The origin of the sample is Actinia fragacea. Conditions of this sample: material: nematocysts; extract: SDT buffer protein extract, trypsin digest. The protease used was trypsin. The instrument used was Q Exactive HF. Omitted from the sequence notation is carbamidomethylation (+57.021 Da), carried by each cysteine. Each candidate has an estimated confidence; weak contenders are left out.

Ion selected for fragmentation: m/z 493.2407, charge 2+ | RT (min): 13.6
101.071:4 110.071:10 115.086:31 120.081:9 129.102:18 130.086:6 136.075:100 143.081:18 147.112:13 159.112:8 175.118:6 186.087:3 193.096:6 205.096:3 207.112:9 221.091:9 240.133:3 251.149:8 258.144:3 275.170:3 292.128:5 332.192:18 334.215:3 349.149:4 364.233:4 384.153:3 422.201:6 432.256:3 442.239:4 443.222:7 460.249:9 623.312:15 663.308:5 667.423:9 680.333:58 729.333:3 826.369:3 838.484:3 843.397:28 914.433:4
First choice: AAYGYQGQK
ID confidence: 0.99
Modified residues: none
Precursor error: +0.4 ppm
Bonds covered: 8 of 8
Protein match: Multifunctional fusion protein (LOC116293545, A0A6P8HW32)
Residues: 330-338
Stretches of unproven order: none
Peak annotations:
136.075,imm. Y
680.333,y6
115.086,a2
843.397,y7
129.102,y1-H2O
332.192,y3
143.081,b2
623.312,y5
147.112,y1
221.091,internal YG
460.249,y4
443.222,y4-NH3
130.086,y1-NH3
193.096,internal YG-CO
422.201,y7²⁺
292.128,internal YQ
663.308,y6-NH3
101.071,imm. Q
914.433,y8
349.149,internal GYQ
442.239,y4-H2O
258.144,y2-NH3
826.369,y7-NH3
186.087,internal QG
384.153,internal YGY
275.170,y2